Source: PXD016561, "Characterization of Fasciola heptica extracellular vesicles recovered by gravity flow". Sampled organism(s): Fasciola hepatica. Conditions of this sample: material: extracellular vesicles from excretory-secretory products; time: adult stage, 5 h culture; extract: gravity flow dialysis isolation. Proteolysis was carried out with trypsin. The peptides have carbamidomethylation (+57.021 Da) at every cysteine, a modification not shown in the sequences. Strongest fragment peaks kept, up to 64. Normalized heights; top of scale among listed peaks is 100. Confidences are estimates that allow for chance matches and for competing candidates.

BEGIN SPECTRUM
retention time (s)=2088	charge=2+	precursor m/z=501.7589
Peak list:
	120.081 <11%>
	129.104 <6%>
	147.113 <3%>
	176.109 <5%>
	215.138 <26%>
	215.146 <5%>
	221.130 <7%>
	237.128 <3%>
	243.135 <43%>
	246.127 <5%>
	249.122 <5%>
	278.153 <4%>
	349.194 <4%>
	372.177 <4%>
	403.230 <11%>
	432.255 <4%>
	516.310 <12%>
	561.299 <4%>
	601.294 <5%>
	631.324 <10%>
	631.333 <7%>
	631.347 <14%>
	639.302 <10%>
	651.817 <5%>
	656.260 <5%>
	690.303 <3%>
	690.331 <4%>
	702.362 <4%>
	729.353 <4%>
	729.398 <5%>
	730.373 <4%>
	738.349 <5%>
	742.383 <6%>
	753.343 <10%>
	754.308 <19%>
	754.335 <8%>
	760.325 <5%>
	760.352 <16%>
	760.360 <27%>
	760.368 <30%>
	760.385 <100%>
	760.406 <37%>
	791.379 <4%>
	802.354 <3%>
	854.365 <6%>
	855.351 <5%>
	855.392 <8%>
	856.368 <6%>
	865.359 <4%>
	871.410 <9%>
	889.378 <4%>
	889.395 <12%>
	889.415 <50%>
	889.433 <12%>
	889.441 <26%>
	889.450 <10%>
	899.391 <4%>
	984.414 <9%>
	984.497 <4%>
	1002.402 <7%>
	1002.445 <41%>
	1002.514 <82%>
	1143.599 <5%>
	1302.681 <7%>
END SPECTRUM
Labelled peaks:
ion	m/z
y1	147.113
y5	403.230
y6	516.310
y7	631.347
y8	760.385
y9	889.433
b2	243.135
b3	372.177
y1-H2O	129.104
y8-H2O	742.383
y9-H2O	871.410
b6-H2O	639.302
a2	215.138
parent	1002.514
Proposed peptide: IEEDLGGAAK
Chance of being right: 99%
Modified residues: none
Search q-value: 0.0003
Organism: Fasciola hepatica
Precursor neutral mass: 1001.503 Da
Order not shown by the fragments: G6-A9